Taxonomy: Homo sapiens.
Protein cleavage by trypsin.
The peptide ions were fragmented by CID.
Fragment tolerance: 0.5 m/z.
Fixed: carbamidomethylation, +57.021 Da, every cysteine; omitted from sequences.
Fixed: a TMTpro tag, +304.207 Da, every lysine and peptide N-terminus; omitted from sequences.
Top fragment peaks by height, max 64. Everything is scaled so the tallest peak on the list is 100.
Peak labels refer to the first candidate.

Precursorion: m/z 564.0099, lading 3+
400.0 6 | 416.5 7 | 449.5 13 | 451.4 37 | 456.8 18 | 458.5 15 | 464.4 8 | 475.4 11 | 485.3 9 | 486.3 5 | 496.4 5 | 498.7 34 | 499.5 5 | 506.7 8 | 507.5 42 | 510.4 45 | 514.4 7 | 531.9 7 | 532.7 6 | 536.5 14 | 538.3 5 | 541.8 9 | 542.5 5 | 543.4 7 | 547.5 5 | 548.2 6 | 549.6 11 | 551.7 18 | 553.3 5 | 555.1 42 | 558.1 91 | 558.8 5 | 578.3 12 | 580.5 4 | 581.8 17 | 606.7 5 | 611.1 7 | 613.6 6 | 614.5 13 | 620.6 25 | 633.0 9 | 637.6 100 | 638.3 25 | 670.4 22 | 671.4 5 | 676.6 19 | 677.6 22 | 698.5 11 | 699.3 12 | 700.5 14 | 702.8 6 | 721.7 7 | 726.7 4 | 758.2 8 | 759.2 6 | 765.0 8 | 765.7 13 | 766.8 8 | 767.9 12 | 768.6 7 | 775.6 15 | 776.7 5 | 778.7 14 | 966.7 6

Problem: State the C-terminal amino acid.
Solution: Lysine (K).

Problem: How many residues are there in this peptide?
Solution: 9 residues.

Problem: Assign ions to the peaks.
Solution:
451.4: y1
677.6: y3
778.7: y4
458.5: y5++
676.6: b3
775.6: b4
456.8: b5++
507.5: b6++
620.6: b8++
498.7: b6-H2O++
555.1: b7-H2O++
558.1: p-H2O+++
776.7: b4 isotope

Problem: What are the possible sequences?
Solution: NQEVHTLIK
Chance of being right: 0.99

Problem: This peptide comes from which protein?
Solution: Pseudouridylate synthase PUS7L (PUS7L, Q9H0K6), residues 85 to 93.

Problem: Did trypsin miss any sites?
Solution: The peptide contains none.

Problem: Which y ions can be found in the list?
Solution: y1, y3, y4 and y5.